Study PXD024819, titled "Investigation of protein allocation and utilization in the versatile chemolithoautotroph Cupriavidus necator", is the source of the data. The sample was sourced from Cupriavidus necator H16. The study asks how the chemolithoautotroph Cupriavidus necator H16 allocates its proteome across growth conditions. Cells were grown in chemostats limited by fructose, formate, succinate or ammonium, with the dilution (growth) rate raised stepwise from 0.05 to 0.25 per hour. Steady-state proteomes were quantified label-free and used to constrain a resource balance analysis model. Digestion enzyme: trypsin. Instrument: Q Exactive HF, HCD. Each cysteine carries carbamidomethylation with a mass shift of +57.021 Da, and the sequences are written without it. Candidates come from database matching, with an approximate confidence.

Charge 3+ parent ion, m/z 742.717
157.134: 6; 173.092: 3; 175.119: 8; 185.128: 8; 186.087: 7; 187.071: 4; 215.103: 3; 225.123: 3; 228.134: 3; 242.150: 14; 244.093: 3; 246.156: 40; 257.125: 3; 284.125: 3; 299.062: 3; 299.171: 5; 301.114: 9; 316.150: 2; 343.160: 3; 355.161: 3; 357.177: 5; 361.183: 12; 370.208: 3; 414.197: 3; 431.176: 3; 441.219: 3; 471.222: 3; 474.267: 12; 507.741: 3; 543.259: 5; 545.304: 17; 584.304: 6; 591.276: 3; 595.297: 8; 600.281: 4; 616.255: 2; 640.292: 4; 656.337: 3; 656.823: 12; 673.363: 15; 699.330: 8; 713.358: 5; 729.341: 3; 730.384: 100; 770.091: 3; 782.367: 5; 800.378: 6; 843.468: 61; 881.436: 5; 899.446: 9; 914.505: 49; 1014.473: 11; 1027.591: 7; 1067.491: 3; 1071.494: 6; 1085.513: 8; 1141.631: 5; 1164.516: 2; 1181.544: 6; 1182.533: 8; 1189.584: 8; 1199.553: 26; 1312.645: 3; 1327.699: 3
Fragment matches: 175.119 = y1, 246.156 = y2, 361.183 = y3, 474.267 = y4, 545.304 = y5, 673.363 = y6, 730.384 = y7, 843.468 = y8, 914.505 = y9, 1027.591 = y10, 1141.631 = y11, 1327.699 = y13, 242.150 = b2, 357.177 = b3, 414.197 = b4, 471.222 = b5, 584.304 = b6, 699.330 = b7, 800.378 = b8, 899.446 = b9, 1014.473 = b10, 1085.513 = b11, 1199.553 = b12, 1312.645 = b13, 656.337 = y6-NH3, 713.358 = y7-NH3, 225.123 = b2-NH3, 782.367 = b8-H2O, 881.436 = b9-H2O, 1067.491 = b11-H2O, 1181.544 = b12-H2O, 1182.533 = b12-NH3, 157.134 = int. LA-CO, 185.128 = int. LA, 186.087 = int. AN, 187.071 = int. DA, 215.103 = int. VD, 228.134 = int. NL, 244.093 = int. QD, 257.125 = int. GQA, 299.171 = int. ANL, 301.114 = int. QDG, 316.150 = int. DTV, 343.160 = int. DGGL, 370.208 = int. ANLA, 431.176 = int. DTVD
Peptide call: LQDGGLDTVDANLALGQAIDAR (very high, 99%)
Modifications: none | Chemical formula: C93H156N28O35 | Intensity explained: 88% | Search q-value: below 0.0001 | Source protein: GTP cyclohydrolase-2 (ribA, Q0K0W1) | Location: 110-131 | Protein's organism: Cupriavidus necator | Observed mass: 2225.129 Da | Order not shown by the fragments: L1-Q2